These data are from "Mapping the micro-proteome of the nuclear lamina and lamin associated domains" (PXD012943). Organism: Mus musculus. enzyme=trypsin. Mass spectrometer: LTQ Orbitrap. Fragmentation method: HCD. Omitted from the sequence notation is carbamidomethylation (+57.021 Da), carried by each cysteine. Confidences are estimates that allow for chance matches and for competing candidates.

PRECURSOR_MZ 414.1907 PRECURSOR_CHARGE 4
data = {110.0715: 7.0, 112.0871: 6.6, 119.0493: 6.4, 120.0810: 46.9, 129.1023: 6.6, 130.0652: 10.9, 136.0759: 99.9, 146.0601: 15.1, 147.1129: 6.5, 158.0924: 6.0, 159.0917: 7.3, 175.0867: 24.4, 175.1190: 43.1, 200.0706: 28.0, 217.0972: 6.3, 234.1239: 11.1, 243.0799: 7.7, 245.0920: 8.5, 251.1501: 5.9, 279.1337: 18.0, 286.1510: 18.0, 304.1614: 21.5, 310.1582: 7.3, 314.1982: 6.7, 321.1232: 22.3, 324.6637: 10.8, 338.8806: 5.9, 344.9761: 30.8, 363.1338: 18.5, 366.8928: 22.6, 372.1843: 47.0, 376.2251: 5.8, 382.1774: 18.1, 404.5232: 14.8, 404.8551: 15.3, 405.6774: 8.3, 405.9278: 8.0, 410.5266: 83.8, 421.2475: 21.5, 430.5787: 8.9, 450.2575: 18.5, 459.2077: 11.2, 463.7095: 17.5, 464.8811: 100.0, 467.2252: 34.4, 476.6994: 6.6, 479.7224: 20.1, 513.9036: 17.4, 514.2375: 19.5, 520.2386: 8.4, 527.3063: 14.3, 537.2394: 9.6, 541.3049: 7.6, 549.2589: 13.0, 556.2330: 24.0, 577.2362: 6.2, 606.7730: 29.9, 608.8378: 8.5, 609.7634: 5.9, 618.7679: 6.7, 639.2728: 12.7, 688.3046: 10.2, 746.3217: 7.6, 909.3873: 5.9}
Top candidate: NFYDRYRGDYER
Posterior probability: 0.99
Mods: none | Chemical formula: C73H100N22O23 | Precursor mass error: +0.3 ppm | Cleavages seen: 9 of 11 | Precursor neutral mass: 1652.734 Da | Order taken from the database: Y6-R7, G8-D9
Ions assigned:
m/z 464.8811: y10+++
m/z 136.0759: Imm-Y
m/z 410.5266: y9+++
m/z 372.1843: y8+++
m/z 120.0810: Imm-F
m/z 175.1190: y1
m/z 467.2252: y3
m/z 606.7730: y9-NH3++
m/z 304.1614: y2
m/z 479.7224: y7++
m/z 514.2375: y11+++ 13C
m/z 286.1510: y2-H2O
m/z 513.9036: y11+++
m/z 549.2589: y8-NH3++
m/z 639.2728: y5
m/z 234.1239: a2
m/z 688.3046: y10-NH3++
m/z 245.0920: b2-NH3
m/z 112.0871: Imm-R-NH3
m/z 158.0924: y1-NH3